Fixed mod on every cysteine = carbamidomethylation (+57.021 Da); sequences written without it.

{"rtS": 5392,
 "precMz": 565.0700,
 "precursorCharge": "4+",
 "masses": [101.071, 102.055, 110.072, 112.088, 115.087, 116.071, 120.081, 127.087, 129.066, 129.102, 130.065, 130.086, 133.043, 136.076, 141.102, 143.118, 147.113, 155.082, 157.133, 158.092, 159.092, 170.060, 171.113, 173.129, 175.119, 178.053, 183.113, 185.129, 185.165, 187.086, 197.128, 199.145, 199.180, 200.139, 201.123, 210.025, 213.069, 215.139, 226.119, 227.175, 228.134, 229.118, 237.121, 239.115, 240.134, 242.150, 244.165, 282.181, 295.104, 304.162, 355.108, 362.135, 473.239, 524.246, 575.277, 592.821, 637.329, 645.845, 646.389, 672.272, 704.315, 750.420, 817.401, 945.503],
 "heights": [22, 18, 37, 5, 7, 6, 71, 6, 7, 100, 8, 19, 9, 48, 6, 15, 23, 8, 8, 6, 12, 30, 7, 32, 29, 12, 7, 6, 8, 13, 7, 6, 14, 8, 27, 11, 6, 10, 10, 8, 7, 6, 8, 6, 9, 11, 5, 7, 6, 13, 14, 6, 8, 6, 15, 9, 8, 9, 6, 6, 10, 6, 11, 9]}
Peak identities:
ion	m/z
y1 +R	175.12
y2 +E	304.16
y5 +AAE	575.28
y6 +E	704.32
y7 +L	817.40
y8 +K	945.50
b2(2+) +KK	129.10
b10(2+)	592.82
y1-NH3	158.09
Q immonium	101.07
E immonium	102.06
R-NH3 immonium	112.09
Likeliest peptide: KKDLSLEEIQKKLEAAEER (prob. 0.90)
Modified residues: none
Molecular formula: C97H169N27O34
Mass error: +8.1 ppm
Share of listed intensity explained: 28%

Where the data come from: The sample originates from Homo sapiens. Conditions of this sample: material: peripheral blood mononuclear cells; treatment: inflammatory stimulation; extract: cytoplasmic protein fraction; method: Q Exactive, shotgun LC-MS/MS. Proteins were cut into peptides with trypsin. MS2 fragmentation method: HCD.